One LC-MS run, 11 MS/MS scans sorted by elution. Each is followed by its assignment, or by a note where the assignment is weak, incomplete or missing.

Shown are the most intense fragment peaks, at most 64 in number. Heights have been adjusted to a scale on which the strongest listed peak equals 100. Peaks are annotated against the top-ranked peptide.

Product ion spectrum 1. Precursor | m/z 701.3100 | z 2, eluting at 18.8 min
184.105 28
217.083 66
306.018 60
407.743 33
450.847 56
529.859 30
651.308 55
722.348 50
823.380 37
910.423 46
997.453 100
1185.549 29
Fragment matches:
m/z 651.308: y6
m/z 722.348: y7 +A
m/z 823.380: y8 +T
m/z 910.423: y9 +S
m/z 997.453: y10 +S
m/z 1185.549: y12 +ST
m/z 217.083: b2 +TD
Rank 1: TDSTSSTASSTSNR
How sure: 90%

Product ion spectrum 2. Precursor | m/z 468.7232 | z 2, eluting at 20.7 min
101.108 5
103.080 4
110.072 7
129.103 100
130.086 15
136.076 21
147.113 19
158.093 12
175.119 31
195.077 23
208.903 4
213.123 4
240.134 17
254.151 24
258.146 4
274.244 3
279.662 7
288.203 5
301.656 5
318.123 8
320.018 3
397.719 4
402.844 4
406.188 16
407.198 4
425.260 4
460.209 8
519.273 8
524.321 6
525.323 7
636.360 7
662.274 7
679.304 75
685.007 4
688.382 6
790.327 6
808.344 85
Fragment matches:
m/z 175.119: y1 +R
m/z 406.188: y3 +AC[+57.0215]
m/z 519.273: y4 +L
m/z 679.304: y5 +C[+57.0215]
m/z 808.344: y6 +E
m/z 258.146: b2 +KE
m/z 301.656: b5^2 +C[+57.0215]LA
m/z 158.093: y1-NH3
m/z 318.123: y2-NH3
m/z 662.274: y5-NH3
m/z 240.134: b2-H2O
m/z 101.108: a1
m/z 460.209: precursor-NH3^2
Rank 1: KEC[+57.0215]LAC[+57.0215]R
How sure: 99%

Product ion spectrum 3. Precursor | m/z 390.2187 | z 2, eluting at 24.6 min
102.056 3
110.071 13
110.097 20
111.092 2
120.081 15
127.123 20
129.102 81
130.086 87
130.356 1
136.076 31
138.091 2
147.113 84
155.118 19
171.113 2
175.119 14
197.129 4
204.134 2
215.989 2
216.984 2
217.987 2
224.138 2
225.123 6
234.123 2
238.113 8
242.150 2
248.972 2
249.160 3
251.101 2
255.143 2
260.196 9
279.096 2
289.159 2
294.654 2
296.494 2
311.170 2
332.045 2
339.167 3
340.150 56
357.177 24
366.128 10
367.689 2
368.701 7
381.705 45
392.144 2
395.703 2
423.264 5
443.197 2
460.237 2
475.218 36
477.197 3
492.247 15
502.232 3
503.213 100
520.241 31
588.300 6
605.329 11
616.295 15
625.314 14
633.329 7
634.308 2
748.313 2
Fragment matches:
m/z 147.113: y1 +K
m/z 260.196: y2 +L
m/z 520.241: b5
m/z 633.329: b6 +L
m/z 129.102: y1-H2O
m/z 130.086: y1-NH3
m/z 502.232: b5-H2O
m/z 492.247: a5
m/z 605.329: a6
m/z 381.705: precursor-NH3^2
m/z 120.081: Imm-F
Rank 1: TVGDFLK
How sure: 45%
Also possible: TAPSYIK (10%); another sequence or form (45%)
More than one sequence is compatible with the scan.

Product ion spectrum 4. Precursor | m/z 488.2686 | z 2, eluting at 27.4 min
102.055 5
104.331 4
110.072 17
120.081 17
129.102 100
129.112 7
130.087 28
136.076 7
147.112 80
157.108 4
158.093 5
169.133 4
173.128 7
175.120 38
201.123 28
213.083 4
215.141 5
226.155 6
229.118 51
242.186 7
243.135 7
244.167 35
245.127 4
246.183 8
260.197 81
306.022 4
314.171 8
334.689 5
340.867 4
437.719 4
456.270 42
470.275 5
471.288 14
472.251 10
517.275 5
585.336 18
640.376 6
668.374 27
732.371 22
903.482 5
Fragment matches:
m/z 147.112: y1 +K
m/z 244.167: y2 +P
m/z 201.123: b2 +TV
m/z 472.251: b4 +RD
m/z 585.336: b5 +L
m/z 732.371: b6 +M[+15.9949]
m/z 129.102: y1-H2O
m/z 130.087: y1-NH3
m/z 226.155: y2-H2O
m/z 668.374: b6-CH4SO
m/z 173.128: a2
m/z 456.270: precursor-CH4SO^2
m/z 129.112: Imm-R
Rank 1: TVRDLM[+15.9949]PK
How sure: 70%
Also possible: SIRDLM[+15.9949]PK (30%)
More than one sequence is compatible with the scan.

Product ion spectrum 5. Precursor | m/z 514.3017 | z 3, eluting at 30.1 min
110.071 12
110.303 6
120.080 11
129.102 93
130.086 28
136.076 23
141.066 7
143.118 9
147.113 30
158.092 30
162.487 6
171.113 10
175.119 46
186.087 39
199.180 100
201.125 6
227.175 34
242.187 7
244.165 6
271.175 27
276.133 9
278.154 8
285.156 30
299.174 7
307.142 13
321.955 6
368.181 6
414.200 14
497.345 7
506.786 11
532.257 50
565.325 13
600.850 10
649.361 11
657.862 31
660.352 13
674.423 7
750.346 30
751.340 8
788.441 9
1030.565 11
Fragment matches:
m/z 147.113: y1 +K
m/z 307.142: y2 +C[+57.0215]
m/z 532.257: y4 +PQ
m/z 660.352: y5 +K
m/z 788.441: y6 +K
m/z 1030.565: y8 +EL
m/z 565.325: y9^2 +V
m/z 600.850: y10^2 +A
m/z 657.862: y11^2 +N
m/z 227.175: b2 +LI
m/z 129.102: y1-H2O
m/z 130.086: y1-NH3
m/z 506.786: y8-H2O^2
m/z 649.361: y11-NH3^2
m/z 199.180: a2
m/z 143.118: internal AV-CO
m/z 158.092: internal NA-CO
m/z 171.113: internal AV
m/z 186.087: internal NA
m/z 242.187: internal LK
m/z 285.156: internal NAV
m/z 414.200: internal NAVE
Rank 1: LINAVELKKPQC[+57.0215]K
How sure: 99%

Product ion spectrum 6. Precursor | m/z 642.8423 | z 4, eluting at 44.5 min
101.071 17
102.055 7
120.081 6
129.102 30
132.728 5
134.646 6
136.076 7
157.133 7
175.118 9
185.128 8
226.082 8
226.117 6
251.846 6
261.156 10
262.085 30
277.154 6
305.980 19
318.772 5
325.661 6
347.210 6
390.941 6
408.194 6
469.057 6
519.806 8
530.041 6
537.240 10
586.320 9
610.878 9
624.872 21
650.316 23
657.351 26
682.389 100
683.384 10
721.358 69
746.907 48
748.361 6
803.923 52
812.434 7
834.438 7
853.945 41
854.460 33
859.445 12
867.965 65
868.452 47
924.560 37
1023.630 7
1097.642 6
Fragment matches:
m/z 261.156: y2 +NK
m/z 408.194: y3 +M[+15.9949]
m/z 537.240: y4 +E
m/z 650.316: y5 +L
m/z 325.661: y5^2
m/z 721.358: y6 +A
m/z 834.438: y7 +L
m/z 519.806: b8^2
m/z 624.872: b10^2 +PI
m/z 682.389: b11^2 +D
m/z 746.907: b12^2 +E
m/z 803.923: b13^2 +N
m/z 867.965: b14^2 +Q
m/z 129.102: y1-H2O
m/z 586.320: y5-CH4SO
m/z 859.445: b14-NH3^2
m/z 157.133: internal LA-CO
m/z 185.128: internal LA
m/z 262.085: internal M[+15.9949]N
m/z 101.071: Imm-Q
m/z 102.055: Imm-E
Rank 1: LIRQEERLPIDENQLALEM[+15.9949]NK
How sure: 99%

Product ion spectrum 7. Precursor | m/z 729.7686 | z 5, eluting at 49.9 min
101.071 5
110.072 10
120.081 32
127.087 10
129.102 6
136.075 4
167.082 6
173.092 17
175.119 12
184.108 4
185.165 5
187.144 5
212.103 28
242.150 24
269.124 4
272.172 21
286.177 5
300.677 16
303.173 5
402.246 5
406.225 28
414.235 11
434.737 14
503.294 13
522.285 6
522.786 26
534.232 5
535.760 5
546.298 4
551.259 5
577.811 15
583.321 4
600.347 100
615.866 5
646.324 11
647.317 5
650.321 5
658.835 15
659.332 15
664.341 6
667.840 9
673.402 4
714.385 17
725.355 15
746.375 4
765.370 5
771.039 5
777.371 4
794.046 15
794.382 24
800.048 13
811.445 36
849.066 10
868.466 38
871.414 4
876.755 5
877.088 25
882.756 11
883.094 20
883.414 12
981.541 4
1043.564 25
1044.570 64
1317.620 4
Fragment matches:
m/z 175.119: y1 +R
m/z 303.173: y2 +Q
m/z 402.246: y3 +V
m/z 503.294: y4 +T
m/z 600.347: y5 +P
m/z 300.677: y5^2
m/z 714.385: y6 +N
m/z 811.445: y7 +P
m/z 406.225: y7^2
m/z 868.466: y8 +G
m/z 434.737: y8^2
m/z 981.541: y9 +L
m/z 551.259: b5
m/z 664.341: b6 +I
m/z 667.840: b13^2
m/z 583.321: y5-NH3
m/z 534.232: b5-NH3
m/z 646.324: b6-H2O
m/z 647.317: b6-NH3
m/z 746.375: b7-NH3
m/z 658.835: b13-H2O^2
m/z 659.332: b13-NH3^2
m/z 765.370: b15-NH3^2
m/z 101.071: a1
m/z 184.108: internal PN-CO
m/z 212.103: internal PN
m/z 269.124: internal GPN
m/z 110.072: Imm-H
m/z 120.081: Imm-F
m/z 136.075: Imm-Y
Rank 1: QDHGLIVSGPSKDPDLASGHGPYSFTLGPNPTVQR
How sure: 90%

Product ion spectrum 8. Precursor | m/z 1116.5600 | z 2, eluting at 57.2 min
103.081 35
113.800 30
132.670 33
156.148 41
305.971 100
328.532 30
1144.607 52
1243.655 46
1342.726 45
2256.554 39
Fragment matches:
m/z 1144.607: y11
m/z 1243.655: y12 +V
m/z 1342.726: y13 +V
Rank 1: M[+15.9949]SINAEEVVVGDLVEVKGGDR
How sure: 60%
Also possible: another sequence or form (40%)

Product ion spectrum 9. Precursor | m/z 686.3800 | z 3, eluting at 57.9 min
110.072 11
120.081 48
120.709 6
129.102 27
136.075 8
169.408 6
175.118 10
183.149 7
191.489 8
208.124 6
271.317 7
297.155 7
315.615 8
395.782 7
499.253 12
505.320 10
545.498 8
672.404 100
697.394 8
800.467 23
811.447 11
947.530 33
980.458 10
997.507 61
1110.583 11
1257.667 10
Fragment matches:
m/z 175.118: y1 +R
m/z 672.404: y6
m/z 800.467: y7 +Q
m/z 947.530: y8 +F
m/z 697.394: b6
m/z 811.447: b7 +N
m/z 997.507: b9 +AD
m/z 499.253: b9^2
m/z 1110.583: b10 +L
m/z 1257.667: b11 +F
m/z 120.081: Imm-F
Rank 1: QRELGLNADLFQPTSLVR
How sure: 90%

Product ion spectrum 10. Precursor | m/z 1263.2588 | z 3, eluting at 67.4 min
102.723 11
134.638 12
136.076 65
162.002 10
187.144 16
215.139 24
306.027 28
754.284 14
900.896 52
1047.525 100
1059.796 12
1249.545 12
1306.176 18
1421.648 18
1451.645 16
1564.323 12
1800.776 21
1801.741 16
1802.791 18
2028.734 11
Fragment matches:
m/z 1047.525: y10
m/z 1451.645: y14
m/z 1800.776: y17 +PHD
m/z 900.896: y17^2
m/z 215.139: b2 +TL
m/z 187.144: a2
m/z 136.076: Imm-Y
Rank 1: TLYPLM[+15.9949]NVDDLYGTLYVPHDGTMDPAGTC[+57.0215]TTLAR
How sure: 60%
Also possible: another sequence or form (40%)

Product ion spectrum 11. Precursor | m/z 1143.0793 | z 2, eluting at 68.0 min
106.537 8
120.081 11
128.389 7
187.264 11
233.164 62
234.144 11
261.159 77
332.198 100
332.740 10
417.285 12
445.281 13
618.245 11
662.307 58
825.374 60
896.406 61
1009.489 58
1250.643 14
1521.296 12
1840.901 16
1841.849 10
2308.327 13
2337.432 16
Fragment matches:
m/z 234.144: y2 +SK
m/z 662.307: y6
m/z 825.374: y7 +Y
m/z 896.406: y8 +A
m/z 1009.489: y9 +L
m/z 1250.643: y11 +QI
m/z 1840.901: y16
m/z 261.159: b2 +FL
m/z 332.198: b3 +A
m/z 445.281: b4 +I
m/z 233.164: a2
m/z 417.285: a4
m/z 120.081: Imm-F
Rank 1: FLAITTDC[+57.0215]LQILAYGNQESK
How sure: 70%
Also possible: FLAITTDC[+57.0215]LQLLAYGNQESK (15%)
The I/L forms fit the peaks equally well.

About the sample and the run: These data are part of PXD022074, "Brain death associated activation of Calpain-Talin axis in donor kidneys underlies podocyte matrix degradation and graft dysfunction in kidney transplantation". The specimen is from Homo sapiens. Conditions of this sample: run type: fraction series; material: kidney cortex biopsy, pooled; fraction: gel slice 08. Enzyme used for proteolysis: trypsin. What were the spectra measured on? Q Exactive HF.